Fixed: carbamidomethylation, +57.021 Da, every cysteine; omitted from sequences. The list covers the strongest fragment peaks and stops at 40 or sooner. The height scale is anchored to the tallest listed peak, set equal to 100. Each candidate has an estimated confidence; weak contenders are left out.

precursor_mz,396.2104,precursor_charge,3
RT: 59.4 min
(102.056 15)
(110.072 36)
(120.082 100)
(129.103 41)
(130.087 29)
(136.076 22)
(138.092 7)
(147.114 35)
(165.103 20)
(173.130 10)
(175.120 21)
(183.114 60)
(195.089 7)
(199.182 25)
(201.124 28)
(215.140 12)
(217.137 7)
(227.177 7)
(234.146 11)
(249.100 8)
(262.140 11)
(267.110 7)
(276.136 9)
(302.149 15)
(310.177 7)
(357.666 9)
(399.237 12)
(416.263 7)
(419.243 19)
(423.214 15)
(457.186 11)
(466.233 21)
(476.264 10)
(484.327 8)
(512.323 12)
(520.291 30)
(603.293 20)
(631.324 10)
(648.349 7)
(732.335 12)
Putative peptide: EVLLEHGFDK
How sure: 0.99
Lower-ranked matches: none in contention
Modified residues: none
Calculated mass: 1185.6030 Da
Precursor mass error: +5.4 ppm
Explained intensity: 60%
Bonds covered: 6 of 9
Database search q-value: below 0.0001
From protein: Elf1p (ELF1, A0A1D8PTY4)
Species: Candida albicans
Measured neutral mass: 1185.609 Da
Peak assignments: a1+ at 102.06, H immonium at 110.07, F immonium at 120.08, y1-H2O+ at 129.10, y1-NH3+ at 130.09, y1+ at 147.11, int HG at 195.09, int LL-CO at 199.18, a2+ at 201.12, int LL at 227.18, int EH-H2O at 249.10, y2+ at 262.14, int EH at 267.11, y5++ at 302.15, y6-H2O++ at 357.67, y7++ at 423.21, int HGFD at 457.19, y4+ at 466.23, y5+ at 603.29, y6+ at 732.34

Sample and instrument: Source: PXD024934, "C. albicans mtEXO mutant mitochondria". Origin (species): Candida albicans. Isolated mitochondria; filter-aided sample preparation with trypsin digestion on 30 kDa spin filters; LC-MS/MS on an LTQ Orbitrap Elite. Sample details: material: isolated mitochondria; extract: FASP trypsin digest. Digestion: trypsin. Measured on LTQ Orbitrap Elite (HCD).